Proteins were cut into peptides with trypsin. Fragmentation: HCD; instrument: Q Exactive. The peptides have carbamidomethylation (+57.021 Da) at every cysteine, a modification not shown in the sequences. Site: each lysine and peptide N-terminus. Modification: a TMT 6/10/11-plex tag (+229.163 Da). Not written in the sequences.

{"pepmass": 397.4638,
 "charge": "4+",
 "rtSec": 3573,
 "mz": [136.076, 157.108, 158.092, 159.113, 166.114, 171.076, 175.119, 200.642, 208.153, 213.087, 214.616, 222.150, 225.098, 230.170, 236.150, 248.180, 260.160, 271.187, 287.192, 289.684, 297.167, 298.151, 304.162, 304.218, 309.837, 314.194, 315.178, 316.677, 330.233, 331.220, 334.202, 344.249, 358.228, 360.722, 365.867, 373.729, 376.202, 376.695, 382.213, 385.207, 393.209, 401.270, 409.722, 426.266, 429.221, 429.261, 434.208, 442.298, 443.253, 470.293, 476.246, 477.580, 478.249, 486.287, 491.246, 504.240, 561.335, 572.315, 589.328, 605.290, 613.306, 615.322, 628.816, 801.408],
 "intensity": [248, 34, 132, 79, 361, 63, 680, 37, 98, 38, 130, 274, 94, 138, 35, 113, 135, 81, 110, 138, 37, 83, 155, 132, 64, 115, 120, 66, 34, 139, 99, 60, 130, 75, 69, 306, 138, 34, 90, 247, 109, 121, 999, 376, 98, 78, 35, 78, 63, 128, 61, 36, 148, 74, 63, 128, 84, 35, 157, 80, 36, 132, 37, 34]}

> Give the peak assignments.
| m/z | ion |
|---|---|
| 175.119 | y1 +R |
| 331.220 | y2 +R |
| 166.114 | y2²⁺ |
| 316.677 | y5²⁺ +SVD |
| 385.207 | y6²⁺ +H |
| 491.246 | y8²⁺ +PD |
| 287.192 | b1 +G |
| 222.150 | b2²⁺ +R |
| 409.722 | b5²⁺ +YPD |
| 478.249 | b6²⁺ +H |
| 628.816 | b9²⁺ +SVD |
| 157.108 | y1-H2O |
| 158.092 | y1-NH3 |
| 314.194 | y2-NH3 |
| 429.221 | y3-NH3 |
| 615.322 | y5-NH3 |
| 376.202 | y6-H2O²⁺ |
| 376.695 | y6-NH3²⁺ |
| 434.208 | y7-NH3²⁺ |
| 426.266 | b2-NH3 |
| 589.328 | b3-NH3 |
| 801.408 | b5-NH3 |
| 393.209 | precursor-NH3⁴⁺ |
| 213.087 | PD internal |
| 225.098 | HS internal |
| 136.076 | immonium Y |
| 230.170 | cleaved tag |

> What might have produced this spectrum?
- GRYPDHSVDRR (0.99)

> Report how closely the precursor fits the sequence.
Expected m/z 397.4642; deviation -1.0 ppm.